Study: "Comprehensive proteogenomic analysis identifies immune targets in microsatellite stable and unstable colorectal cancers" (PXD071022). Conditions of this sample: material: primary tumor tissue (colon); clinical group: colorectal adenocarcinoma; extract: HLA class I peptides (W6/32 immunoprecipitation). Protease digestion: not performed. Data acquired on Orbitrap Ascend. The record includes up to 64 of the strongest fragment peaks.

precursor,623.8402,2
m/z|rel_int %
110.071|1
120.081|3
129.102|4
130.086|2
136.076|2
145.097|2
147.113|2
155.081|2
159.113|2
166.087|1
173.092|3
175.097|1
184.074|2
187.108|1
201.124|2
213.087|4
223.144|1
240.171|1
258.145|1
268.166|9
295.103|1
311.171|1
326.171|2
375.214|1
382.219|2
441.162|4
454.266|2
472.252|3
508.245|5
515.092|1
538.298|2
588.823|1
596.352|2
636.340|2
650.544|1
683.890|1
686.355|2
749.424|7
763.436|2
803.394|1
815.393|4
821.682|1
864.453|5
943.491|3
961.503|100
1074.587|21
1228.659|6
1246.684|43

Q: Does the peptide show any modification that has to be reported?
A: Modifications to report: none.

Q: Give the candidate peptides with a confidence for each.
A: ATLPDLKTMEK
Assignment confidence: 99%

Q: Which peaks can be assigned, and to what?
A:
m/z 129.102: y1-H2O
m/z 130.086: y1-NH3
m/z 145.097: a2
m/z 147.113: y1
m/z 155.081: b2-H2O
m/z 173.092: b2
m/z 213.087: int. PD
m/z 258.145: y2-H2O
m/z 268.166: b3-H2O
m/z 326.171: int. LPD
m/z 375.214: y6++
m/z 454.266: int. PDLK
m/z 472.252: y8-H2O++
m/z 508.245: y4
m/z 636.340: y5
m/z 686.355: int. PDLKTM
m/z 749.424: y6
m/z 864.453: y7
m/z 943.491: y8-H2O
m/z 961.503: y8
m/z 1074.587: y9

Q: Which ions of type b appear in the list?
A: b2.